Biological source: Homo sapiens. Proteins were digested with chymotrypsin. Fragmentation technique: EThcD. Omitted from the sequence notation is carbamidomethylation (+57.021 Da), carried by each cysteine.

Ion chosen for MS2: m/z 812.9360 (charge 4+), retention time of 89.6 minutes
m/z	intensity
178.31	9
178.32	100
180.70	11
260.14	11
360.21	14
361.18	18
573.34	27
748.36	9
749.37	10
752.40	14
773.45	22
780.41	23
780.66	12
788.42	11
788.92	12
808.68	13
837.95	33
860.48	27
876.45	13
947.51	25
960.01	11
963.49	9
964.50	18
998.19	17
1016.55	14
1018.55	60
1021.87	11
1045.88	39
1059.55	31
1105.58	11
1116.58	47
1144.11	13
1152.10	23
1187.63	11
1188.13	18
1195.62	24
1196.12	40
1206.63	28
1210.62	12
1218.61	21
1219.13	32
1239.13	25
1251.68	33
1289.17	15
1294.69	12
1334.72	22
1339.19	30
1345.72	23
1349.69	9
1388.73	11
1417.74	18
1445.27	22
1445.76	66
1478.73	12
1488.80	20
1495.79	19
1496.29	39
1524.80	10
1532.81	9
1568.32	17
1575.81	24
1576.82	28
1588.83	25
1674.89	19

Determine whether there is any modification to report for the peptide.
None to report.

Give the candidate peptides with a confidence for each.
GQGTLVTVSSASTKGPSVFPLAPSSKSTSGGTAAL
Confidence in the match: high, 90%

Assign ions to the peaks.
260.14 (c3); 360.21 (z4+H); 361.18 (c4); 573.34 (c6); 748.36 (z9); 749.37 (z9+H); 752.40 (y32++++); 773.45 (c8); 788.42 (c17++); 788.92 (c17++ 13C); 808.68 (precursor-NH3++++); 837.95 (c18++); 860.48 (c9); 876.45 (z10); 947.51 (c10); 960.01 (c20++); 963.49 (z11); 964.50 (c31+++); 998.19 (c32+++); 1016.55 (c21++); 1018.55 (c11); 1021.87 (y33+++); 1105.58 (c12); 1116.58 (z24++); 1144.11 (c24++); 1152.10 (z25++); 1187.63 (c25++); 1188.13 (c25++ 13C); 1195.62 (z26++); 1196.12 (z26++ 13C); 1206.63 (c13); 1218.61 (z14); 1239.13 (z27++); 1251.68 (c26++); 1334.72 (c14); 1339.19 (z29++); 1345.72 (c28++); 1388.73 (z30++); 1417.74 (c30++); 1445.27 (z31++); 1445.76 (z31++ 13C); 1488.80 (c16); 1495.79 (z32++); 1496.29 (z32++ 13C); 1576.82 (z17+H); 1674.89 (c18)